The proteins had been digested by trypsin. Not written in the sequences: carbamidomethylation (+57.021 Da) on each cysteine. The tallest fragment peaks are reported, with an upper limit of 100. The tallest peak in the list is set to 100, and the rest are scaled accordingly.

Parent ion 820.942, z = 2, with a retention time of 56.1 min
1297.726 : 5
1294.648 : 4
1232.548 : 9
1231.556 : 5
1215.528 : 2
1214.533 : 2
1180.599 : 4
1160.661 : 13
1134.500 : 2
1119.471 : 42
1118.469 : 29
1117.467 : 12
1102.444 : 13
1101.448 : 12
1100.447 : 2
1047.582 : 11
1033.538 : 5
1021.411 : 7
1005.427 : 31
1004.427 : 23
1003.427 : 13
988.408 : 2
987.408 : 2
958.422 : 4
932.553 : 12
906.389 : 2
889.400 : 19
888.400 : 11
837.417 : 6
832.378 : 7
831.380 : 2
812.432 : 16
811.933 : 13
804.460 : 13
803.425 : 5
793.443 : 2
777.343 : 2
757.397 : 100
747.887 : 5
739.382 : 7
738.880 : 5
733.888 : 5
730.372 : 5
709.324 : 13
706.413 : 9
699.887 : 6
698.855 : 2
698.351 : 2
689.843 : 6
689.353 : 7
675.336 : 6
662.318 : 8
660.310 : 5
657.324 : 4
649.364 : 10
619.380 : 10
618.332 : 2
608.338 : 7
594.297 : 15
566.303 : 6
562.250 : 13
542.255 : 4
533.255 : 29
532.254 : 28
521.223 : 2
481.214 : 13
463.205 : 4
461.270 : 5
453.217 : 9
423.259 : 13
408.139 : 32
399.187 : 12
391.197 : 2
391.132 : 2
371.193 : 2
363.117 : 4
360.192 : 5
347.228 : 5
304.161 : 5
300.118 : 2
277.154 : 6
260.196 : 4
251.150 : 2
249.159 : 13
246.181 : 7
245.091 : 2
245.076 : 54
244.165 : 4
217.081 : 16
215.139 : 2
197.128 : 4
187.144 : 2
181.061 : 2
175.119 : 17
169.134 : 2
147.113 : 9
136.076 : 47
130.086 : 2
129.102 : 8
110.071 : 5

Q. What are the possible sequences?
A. GGQTHLDKPVFNTVK 99%

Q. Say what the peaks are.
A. 110.071 -> imm(H); 129.102 -> y(1)-H2O; 130.086 -> y(1)-NH3; 147.113 -> y(1); 246.181 -> y(2); 347.228 -> y(3); 453.217 -> a(5); 461.270 -> y(4); 463.205 -> b(5)-H2O; 481.214 -> b(5); 566.303 -> a(6); 594.297 -> b(6); 608.338 -> y(5); 649.364 -> y(11)(2+); 689.353 -> b(13)-H2O(2+); 689.843 -> b(13)-NH3(2+); 698.351 -> b(13)(2+); 698.855 -> b(13)(2+) M+1; 699.887 -> y(12)(2+); 709.324 -> b(7); 738.880 -> b(14)-H2O(2+); 739.382 -> b(14)-H2O(2+) M+1; 747.887 -> b(14)(2+); 804.460 -> y(7); 811.933 -> precursor-H2O(2+); 812.432 -> precursor-NH3(2+); 837.417 -> b(8); 932.553 -> y(8); 1033.538 -> b(10); 1047.582 -> y(9); 1160.661 -> y(10); 1180.599 -> b(11); 1294.648 -> b(12); 1297.726 -> y(11)

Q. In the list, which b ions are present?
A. b5, b6, b7, b8, b10, b11, b12, b13 and b14.

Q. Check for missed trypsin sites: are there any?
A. No.

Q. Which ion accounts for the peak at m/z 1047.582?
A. Ion: y(9). m/z: 1047.582. Corresponds to the last 9 residues (DKPVFNTVK), charge 1+.

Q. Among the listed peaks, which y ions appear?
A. y1, y2, y3, y4, y5, y7, y8, y9, y10, y11 and y12.